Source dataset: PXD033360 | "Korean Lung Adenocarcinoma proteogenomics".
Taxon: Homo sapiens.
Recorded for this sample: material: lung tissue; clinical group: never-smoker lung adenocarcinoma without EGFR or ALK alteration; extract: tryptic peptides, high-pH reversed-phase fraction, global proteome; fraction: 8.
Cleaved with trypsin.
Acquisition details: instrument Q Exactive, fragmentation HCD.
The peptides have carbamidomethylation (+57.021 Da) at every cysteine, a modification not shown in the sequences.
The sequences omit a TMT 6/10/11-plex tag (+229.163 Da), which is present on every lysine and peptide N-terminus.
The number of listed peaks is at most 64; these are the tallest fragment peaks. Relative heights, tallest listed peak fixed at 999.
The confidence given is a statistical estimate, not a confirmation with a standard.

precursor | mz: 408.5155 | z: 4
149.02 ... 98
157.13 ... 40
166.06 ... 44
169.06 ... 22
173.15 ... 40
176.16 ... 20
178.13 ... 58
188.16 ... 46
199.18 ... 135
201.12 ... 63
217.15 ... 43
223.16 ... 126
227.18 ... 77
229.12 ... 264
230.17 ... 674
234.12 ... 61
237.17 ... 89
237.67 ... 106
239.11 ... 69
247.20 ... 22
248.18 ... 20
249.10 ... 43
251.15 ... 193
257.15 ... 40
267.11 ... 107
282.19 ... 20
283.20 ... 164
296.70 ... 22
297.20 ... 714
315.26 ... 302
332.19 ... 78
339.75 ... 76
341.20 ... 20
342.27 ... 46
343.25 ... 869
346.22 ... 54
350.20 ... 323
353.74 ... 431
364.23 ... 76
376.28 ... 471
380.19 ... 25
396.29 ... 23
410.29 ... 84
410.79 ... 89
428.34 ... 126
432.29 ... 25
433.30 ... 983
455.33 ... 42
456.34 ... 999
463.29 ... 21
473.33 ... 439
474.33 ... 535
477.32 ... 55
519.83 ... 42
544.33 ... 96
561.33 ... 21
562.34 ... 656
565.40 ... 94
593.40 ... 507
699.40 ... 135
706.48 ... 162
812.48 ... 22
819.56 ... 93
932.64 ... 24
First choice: LLHLLLHEGK
Probability correct: 0.99
Alternative assignments: nothing close
Modified residues: only the fixed ones | Monoisotopic mass: 1630.0336 Da | Error: -0.4 ppm | Intensity explained: 78% | Bonds covered: 9 of 9 | Observed mass: 1630.033 Da | Order not shown by the fragments: none
Matched peaks: 376.28 is y_1, 433.30 is y_2, 217.15 is y_2++, 562.34 is y_3, 699.40 is y_4, 350.20 is y_4++, 812.48 is y_5, 463.29 is y_6++, 519.83 is y_7++, 343.25 is b_1, 456.34 is b_2, 593.40 is b_3, 297.20 is b_3++, 706.48 is b_4, 353.74 is b_4++, 819.56 is b_5, 410.29 is b_5++, 932.64 is b_6, 544.33 is y_3-H2O, 341.20 is y_4-H2O++, 315.26 is a_1, 428.34 is a_2, 565.40 is a_3, 199.18 is LL-CO internal, 223.16 is LH-CO internal, 227.18 is LL internal, 239.11 is HE-CO internal, 249.10 is HE-H2O internal, 251.15 is LH internal, 267.11 is HE internal, 364.23 is LHL internal, 380.19 is LHE internal, 477.32 is LHLL internal, 230.17 is cleaved tag, 410.79 is b_5++ 13C